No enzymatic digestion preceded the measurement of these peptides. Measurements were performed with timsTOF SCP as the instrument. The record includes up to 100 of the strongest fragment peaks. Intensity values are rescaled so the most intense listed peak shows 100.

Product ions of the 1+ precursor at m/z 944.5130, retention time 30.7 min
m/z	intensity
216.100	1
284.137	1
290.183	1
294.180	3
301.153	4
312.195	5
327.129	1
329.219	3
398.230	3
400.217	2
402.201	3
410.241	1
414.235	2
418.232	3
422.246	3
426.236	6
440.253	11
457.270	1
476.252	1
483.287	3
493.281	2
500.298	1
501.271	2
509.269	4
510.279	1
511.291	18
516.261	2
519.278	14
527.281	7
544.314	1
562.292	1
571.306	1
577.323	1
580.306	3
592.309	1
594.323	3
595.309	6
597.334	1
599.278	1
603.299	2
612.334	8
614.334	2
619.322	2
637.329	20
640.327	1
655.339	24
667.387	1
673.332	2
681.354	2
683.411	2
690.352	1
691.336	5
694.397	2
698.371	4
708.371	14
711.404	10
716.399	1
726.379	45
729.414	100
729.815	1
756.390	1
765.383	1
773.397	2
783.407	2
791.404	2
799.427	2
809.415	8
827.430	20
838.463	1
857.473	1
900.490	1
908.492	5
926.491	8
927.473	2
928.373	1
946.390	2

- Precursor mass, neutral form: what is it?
  943.506 Da, found by subtracting 1.00728 from the m/z and multiplying the difference by 1.

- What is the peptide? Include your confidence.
  1. SQPLTQATV	0.99

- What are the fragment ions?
  216.100 b2+
294.180 internal-PLT-H2O
301.153 internal-TQA
312.195 internal-PLT
400.217 y4-H2O+
402.201 internal-TQAT
414.235 internal-LTQA
418.232 y4+
426.236 b4+
440.253 internal-QPLT
501.271 y5-H2O+
509.269 b5-H2O+
510.279 b5-H2O+ isotope
511.291 internal-PLTQA
519.278 y5+
527.281 b5+
612.334 internal-PLTQAT
637.329 b6-H2O+
655.339 b6+
708.371 b7-H2O+
711.404 y7-H2O+
726.379 b7+
729.414 y7+
799.427 a8+
809.415 b8-H2O+
827.430 b8+
857.473 y8+
926.491 p-H2O+
927.473 p-NH3+

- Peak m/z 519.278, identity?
  The peak at m/z 519.278 is the ion y5+, which here means the last 5 residues (TQATV), charge 1+.

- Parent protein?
  Dolichyl-diphosphooligosaccharide--protein glycosyltransferase subunit 2 (RPN2, P04844), residues 297 to 305.